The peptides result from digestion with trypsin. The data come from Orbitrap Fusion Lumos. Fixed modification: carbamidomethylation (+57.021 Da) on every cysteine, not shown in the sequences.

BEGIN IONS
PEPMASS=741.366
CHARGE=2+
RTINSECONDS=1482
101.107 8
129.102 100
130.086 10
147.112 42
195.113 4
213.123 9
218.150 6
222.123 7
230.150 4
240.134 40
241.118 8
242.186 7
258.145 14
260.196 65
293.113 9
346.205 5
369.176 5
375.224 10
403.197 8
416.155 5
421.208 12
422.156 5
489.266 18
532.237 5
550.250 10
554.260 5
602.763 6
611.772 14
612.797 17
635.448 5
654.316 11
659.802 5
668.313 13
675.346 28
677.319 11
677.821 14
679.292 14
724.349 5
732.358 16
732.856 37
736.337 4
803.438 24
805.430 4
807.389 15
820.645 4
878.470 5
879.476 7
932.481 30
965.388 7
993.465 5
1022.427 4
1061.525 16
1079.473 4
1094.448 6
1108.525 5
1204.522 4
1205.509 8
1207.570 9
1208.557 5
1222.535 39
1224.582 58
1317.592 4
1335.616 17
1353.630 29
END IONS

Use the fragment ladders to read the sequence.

The precursor is at m/z 741.366, its charge is 2+, and its neutral mass is 1480.717 Da.

In the y series, reading runs from the C-terminus and begins at water plus a proton (19.018):
y1 147.112: +128.094 = K
y2 260.196: +113.084 = L/I
y3 375.224: +115.028 = D
y4 489.266: +114.042 = N
y5 675.346: +186.080 = W
y6 803.438: +128.092 = K
y7 932.481: +129.043 = E
y8 1061.525: +129.044 = E
y9 1224.582: +163.057 = Y
y10 1353.630: +129.048 = E
Delta (MH+ - last y): 128.09 = K

The b ions, taken from the N-terminus, build up from a proton (1.007):
b2 258.145: +257.138 = a gap consistent with E + K, or R + T
b3 421.208: +163.063 = Y
b4 550.250: +129.042 = E
b5 679.292: +129.042 = E
b6 807.389: +128.097 = K
b7 993.465: +186.076 = W
b9 1222.535: +229.070 = a gap consistent with D + N
b10 1335.616: +113.081 = L/I
The gap from the last b ion to the whole peptide (MH+, less water) is 128.10, which corresponds to K

The peptide assignment is KEYEEKWNDLK, for which the calculated mass is 1480.720 Da. Caveat: nothing in these steps tells L from I.

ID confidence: firm
Ions assigned: y1-H2O 129.10; y2 260.20; y9 1224.58; y1 147.11; b2-H2O 240.13; b9 1222.54; p-NH3++ 732.86; y7 932.48; y10 1353.63; y5 675.35; y6 803.44; y4 489.27; b10 1335.62; y9++ 612.80; p-H2O++ 732.36; y8 1061.53; b6 807.39; y10++ M+1 677.82; b9++ 611.77; b2 258.15; b5 679.29; b10++ 668.31; b3 421.21; y10++ 677.32; y1-NH3 130.09; b4 550.25; y3 375.22; y9-NH3 1207.57; EY internal 293.11; a1 101.11; b3-H2O 403.20; b2-NH3 241.12; b9-NH3 1205.51; y2-H2O 242.19; b9-H2O++ 602.76; EYE internal 422.16; b7 993.47; b8++ 554.26; WND internal 416.16; b4-H2O 532.24; b10-NH3++ 659.80; a2 230.15; b9-H2O 1204.52